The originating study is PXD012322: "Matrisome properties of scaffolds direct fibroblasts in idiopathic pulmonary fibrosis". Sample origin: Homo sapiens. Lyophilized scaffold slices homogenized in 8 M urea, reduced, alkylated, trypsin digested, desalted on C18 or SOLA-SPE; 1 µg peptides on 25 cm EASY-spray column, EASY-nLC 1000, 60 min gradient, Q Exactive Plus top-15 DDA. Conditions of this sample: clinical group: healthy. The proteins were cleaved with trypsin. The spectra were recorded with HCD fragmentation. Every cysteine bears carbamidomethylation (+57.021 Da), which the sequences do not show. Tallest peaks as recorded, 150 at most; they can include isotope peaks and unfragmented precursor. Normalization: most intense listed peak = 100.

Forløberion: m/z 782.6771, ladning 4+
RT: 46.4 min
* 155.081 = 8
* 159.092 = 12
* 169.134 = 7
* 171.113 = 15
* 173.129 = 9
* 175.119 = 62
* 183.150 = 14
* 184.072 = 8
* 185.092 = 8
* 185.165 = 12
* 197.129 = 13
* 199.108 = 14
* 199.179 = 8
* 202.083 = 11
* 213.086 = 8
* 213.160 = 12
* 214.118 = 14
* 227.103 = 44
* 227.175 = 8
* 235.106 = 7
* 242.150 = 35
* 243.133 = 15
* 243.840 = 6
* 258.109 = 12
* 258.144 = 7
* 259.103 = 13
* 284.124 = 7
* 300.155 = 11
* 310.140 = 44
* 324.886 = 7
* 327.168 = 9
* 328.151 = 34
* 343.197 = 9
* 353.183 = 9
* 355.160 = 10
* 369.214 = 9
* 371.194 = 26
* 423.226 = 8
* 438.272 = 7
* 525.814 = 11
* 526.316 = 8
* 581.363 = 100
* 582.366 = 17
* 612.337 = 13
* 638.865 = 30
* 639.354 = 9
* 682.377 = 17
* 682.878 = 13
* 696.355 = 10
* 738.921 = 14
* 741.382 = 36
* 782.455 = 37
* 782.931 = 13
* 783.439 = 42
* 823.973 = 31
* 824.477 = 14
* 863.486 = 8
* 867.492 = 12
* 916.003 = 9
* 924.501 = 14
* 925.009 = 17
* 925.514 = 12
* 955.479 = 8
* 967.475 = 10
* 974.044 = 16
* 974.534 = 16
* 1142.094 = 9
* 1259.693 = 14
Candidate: AGLELGAEPETIVNSGLISPEGLAIDHIRR
Confidence in the match: 99%
Elemental formula: C136H227N39O45
Precursor error: +3.8 ppm
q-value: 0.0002
Source protein: Nidogen-2 (NID2, Q14112)
Residues: 1169-1198
Assigned peaks: [(175.119, "y1"), (581.363, "y4"), (525.814, "y9^2"), (638.865, "y11^2"), (682.377, "y12^2"), (738.921, "y13^2"), (823.973, "y15^2"), (867.492, "y16^2"), (974.044, "y18^2"), (242.150, "b3"), (371.194, "b4"), (612.337, "b7"), (741.382, "b8"), (967.475, "b10"), (863.486, "y7-17"), (1259.693, "y11-17"), (916.003, "y17-17^2"), (353.183, "b4-18"), (343.197, "a4"), (171.113, "int. GL"), (184.072, "int. NS-18"), (185.092, "int. SP"), (185.165, "int. IV-28"), (199.108, "int. EP-28"), (199.179, "int. LI-28"), (202.083, "int. NS"), (213.160, "int. IV"), (214.118, "int. VN"), (227.103, "int. EP"), (227.175, "int. LI"), (243.133, "int. LE"), (258.109, "int. GAE"), (258.144, "int. SGL"), (259.103, "int. NSG"), (284.124, "int. PEG"), (300.155, "int. GLE"), (310.140, "int. PET-18"), (328.151, "int. PET"), (355.160, "int. GAEP"), (526.316, "y9^2 isotope"), (582.366, "y4 isotope"), (682.878, "y12^2 isotope"), (824.477, "y15^2 isotope")]